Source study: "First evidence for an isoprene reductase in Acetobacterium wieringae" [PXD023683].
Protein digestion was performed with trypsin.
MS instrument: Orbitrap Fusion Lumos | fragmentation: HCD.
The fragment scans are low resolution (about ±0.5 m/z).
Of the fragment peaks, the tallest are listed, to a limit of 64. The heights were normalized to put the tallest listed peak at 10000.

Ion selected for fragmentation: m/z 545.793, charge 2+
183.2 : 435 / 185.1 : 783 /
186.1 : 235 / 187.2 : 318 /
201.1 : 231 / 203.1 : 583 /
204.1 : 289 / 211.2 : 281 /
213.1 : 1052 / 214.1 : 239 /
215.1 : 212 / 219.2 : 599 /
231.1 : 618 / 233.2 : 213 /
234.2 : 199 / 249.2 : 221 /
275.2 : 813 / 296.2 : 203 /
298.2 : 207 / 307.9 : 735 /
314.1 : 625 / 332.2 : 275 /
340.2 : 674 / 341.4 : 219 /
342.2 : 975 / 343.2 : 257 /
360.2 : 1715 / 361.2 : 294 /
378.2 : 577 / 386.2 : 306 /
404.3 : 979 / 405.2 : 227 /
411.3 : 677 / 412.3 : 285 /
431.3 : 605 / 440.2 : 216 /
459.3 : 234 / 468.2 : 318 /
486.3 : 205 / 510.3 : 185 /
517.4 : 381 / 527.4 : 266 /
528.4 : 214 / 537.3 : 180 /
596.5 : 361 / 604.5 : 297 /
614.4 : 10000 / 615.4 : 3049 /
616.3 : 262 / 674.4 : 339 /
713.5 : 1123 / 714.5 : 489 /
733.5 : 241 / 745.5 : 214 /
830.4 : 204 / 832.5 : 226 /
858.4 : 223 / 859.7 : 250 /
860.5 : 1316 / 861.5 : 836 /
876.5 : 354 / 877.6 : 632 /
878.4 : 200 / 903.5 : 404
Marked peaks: [(614.4, "y6"), (615.4, "y6 isotope"), (360.2, "b3-18"), (860.5, "y8"), (713.5, "y7"), (213.1, "b2-18"), (404.3, "y4"), (861.5, "y8 isotope"), (275.2, "y3"), (231.1, "b2"), (203.1, "a2"), (378.2, "b3"), (714.5, "y7 isotope"), (517.4, "y5"), (596.5, "y6-18"), (187.2, "y2-17"), (386.2, "y4-18"), (361.2, "b3-18 isotope"), (204.1, "y2"), (459.3, "b4-18"), (405.2, "y4 isotope")]
Candidate peptides:
  ETFVPIEAGK | very high
Modified residues: none | Bond coverage: 7 of 9 | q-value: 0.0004 | Measured neutral mass: 1089.571 Da | Order taken from the database: E1-T2, G9-K10